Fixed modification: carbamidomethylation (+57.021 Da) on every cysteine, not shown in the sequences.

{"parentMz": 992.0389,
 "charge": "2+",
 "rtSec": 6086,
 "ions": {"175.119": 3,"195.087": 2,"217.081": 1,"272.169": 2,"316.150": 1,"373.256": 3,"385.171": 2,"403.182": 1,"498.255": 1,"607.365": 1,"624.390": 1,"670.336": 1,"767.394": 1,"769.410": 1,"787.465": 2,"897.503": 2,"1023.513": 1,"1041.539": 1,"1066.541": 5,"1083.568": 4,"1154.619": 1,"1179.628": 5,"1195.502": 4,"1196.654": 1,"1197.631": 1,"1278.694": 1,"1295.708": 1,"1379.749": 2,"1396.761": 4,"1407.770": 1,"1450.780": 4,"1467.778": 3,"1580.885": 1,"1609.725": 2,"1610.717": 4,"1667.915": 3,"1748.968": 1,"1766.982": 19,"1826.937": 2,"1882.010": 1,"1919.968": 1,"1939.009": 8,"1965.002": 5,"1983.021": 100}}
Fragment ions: y1 at 175.119, y2 at 272.169, y5 at 624.390, y7 at 897.503, y9 at 1083.568, y10 at 1196.654, y11 at 1295.708, y12 at 1396.761, y14 at 1580.885, y15 at 1667.915, y16 at 1766.982, y17 at 1882.010, b2 at 217.081, b3 at 316.150, b4 at 403.182, y5-NH3 at 607.365, y6-NH3 at 767.394, y9-NH3 at 1066.541, y10-NH3 at 1179.628, y11-NH3 at 1278.694, y12-NH3 at 1379.749, y13-NH3 at 1450.780, y16-H2O at 1748.968, b4-H2O at 385.171, b5-H2O at 498.255, b7-H2O at 670.336, b8-H2O at 769.410
First choice: TDVSLATVLGELCPVRPR (0.99)
Precursor mass error: +0.7 ppm
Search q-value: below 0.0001

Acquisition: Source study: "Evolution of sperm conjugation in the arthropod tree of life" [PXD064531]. Experimental condition: organism: Cuerna striata; material: spermatostyles (pooled from several males); extract: SDS-PAGE gel slice, in-gel tryptic digest; fraction: gel slice 2. Peptides were generated by digestion with trypsin. The spectra were recorded on Orbitrap Fusion Lumos.